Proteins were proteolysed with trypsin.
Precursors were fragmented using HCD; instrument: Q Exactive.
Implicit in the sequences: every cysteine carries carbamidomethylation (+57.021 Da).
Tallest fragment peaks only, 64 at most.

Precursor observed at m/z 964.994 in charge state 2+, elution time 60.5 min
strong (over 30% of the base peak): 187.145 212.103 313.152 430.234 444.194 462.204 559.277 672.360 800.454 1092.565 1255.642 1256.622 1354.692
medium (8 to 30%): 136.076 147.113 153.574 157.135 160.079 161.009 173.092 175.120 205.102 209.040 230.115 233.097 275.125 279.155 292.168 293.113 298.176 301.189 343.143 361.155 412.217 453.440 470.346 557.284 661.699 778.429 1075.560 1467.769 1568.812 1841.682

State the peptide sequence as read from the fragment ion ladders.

The precursor sits at m/z 964.994 with charge 2+, so the neutral mass is 1927.973 Da.

From the C-terminus, the y series, with water plus one proton (19.018) as its origin:
y1 147.113: +128.095 = K
y3 301.189: +154.076 = possibly G + P
y4 430.234: +129.045 = E
y5 559.277: +129.043 = E
y6 672.360: +113.083 = L/I
y7 800.454: +128.094 = K
y9 1092.565: +292.111 = possibly E + Y
y10 1255.642: +163.077 = Y
y11 1354.692: +99.050 = V
y12 1467.769: +113.077 = L/I
y13 1568.812: +101.043 = T
Going from the last y ion to the whole peptide (MH+): 360.17 = a gap, not read here

b ladder (N-terminus first), start = proton (1.007):
b2 233.097: +232.090 = possibly M + T
b3 361.155: +128.058 = Q
b4 462.204: +101.049 = T

What the steps support is {232.090}QTLVY{292.111}KLEE{154.076}K; they leave the rest open. I and L are not distinguished.

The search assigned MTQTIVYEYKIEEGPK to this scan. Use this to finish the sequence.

232.090 = MT (calculated 232.088)
292.111 = EY (calculated 292.106)
154.076 = GP (calculated 154.074)
Whole peptide: calculated 1927.960 Da, measured 1927.973.

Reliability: 99%
What each peak is: 136.076 [Y immonium]; 147.113 [y_1]; 205.102 [a_2]; 212.103 [TQ-H2O internal]; 230.115 [TQ internal]; 233.097 [b_2]; 292.168 [YK internal]; 293.113 [YE internal]; 301.189 [y_3]; 343.143 [b_3-H2O]; 361.155 [b_3]; 412.217 [y_4-H2O]; 430.234 [y_4]; 444.194 [b_4-H2O]; 462.204 [b_4]; 557.284 [b_5-H2O]; 559.277 [y_5]; 672.360 [y_6]; 800.454 [y_7]; 1092.565 [y_9]; 1255.642 [y_10]; 1354.692 [y_11]; 1467.769 [y_12]; 1568.812 [y_13]